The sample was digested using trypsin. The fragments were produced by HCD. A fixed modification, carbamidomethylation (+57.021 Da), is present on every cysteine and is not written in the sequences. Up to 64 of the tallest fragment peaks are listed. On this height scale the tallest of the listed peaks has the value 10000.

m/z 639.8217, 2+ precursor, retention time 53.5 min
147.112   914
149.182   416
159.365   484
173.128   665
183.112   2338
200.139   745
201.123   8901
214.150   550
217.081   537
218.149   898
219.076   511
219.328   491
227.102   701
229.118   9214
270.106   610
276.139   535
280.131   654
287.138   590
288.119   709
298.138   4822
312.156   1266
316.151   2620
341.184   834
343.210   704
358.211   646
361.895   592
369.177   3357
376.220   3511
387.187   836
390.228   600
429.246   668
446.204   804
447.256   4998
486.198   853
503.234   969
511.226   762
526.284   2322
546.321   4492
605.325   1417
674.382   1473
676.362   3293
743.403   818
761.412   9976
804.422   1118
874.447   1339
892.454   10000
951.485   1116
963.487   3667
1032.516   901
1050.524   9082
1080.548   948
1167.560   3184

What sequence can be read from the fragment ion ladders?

The precursor m/z of 639.8217 at charge 2+ translates to a neutral mass of 1277.629 Da.

Reading the y ions from the C-terminus, with water plus a proton (19.018) as the start:
y1 147.112: +128.094 = K
y2 218.149: +71.037 = A
y4 376.220: +158.071 = a gap that could be A + S, or G + T
y5 447.256: +71.036 = A
y6 546.321: +99.065 = V
y7 674.382: +128.061 = Q
y8 761.412: +87.030 = S
y9 892.454: +131.042 = M
y10 963.487: +71.033 = A
y11 1050.524: +87.037 = S
Intact peptide (MH+) less the final y ion: 228.11 = a gap that could be D + L/I, or E + V, or M + P

b series | from N-terminus | start H+ (1.007):
b2 229.118: +228.111 = a gap that could be D + L/I, or E + V, or M + P
b3 316.151: +87.033 = S
b4 387.187: +71.036 = A

From these steps alone: (228.111 Da)SAMSQVA(158.071 Da)AK.

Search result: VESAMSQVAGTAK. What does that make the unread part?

228.111 Da is VE, whose residues add up to 228.111.
158.071 Da is GT, whose residues add up to 158.069.
Calculated mass 1277.629 Da; observed 1277.629 Da.

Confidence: secure
Peaks accounted for:
- y9+, 892.454
- y8+, 761.412
- b2+, 229.118
- y11+, 1050.524
- a2+, 201.123
- y5+, 447.256
- b3-H2O+, 298.138
- y6+, 546.321
- y10+, 963.487
- y4+, 376.220
- b4-H2O+, 369.177
- b3+, 316.151
- y7+, 674.382
- y9-H2O+, 874.447
- y1+, 147.112
- y11-H2O+, 1032.516
- y2+, 218.149
- b4+, 387.187
- y8-H2O+, 743.403
- internal MSQV, 446.204
- y2-H2O+, 200.139
- internal ESA, 288.119
- y5-H2O+, 429.246
- y4-H2O+, 358.211
- internal ESA-H2O, 270.106
- internal ES, 217.081